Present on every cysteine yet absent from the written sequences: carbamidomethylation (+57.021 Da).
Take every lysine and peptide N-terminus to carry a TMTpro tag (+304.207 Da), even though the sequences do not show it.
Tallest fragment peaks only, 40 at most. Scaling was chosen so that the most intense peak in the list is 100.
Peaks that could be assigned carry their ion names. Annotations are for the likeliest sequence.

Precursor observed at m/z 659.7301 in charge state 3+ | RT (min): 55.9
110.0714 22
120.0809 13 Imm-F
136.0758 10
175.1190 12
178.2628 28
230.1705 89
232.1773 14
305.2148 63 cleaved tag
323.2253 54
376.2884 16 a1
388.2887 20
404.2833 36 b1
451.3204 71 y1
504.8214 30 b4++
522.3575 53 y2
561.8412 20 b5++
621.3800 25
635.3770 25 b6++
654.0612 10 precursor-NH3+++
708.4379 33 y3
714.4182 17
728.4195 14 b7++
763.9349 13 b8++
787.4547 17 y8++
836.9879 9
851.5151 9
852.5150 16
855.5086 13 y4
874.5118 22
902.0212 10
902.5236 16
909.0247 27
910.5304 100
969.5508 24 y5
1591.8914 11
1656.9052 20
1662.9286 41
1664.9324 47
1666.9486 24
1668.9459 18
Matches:
1. VGKDNFWAK (confidence 0.99)
PTMs: only the fixed ones; Precursor error: +1.0 ppm; Share of listed intensity explained: 40%; Cleavages seen: 6 of 8; Protein's organism: Mus musculus; Neutral mass: 1976.168 Da

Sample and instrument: The biological material was derived from Mus musculus. Experimental condition: material: heart. Digestion: trypsin. Measured on Orbitrap Fusion Lumos (HCD).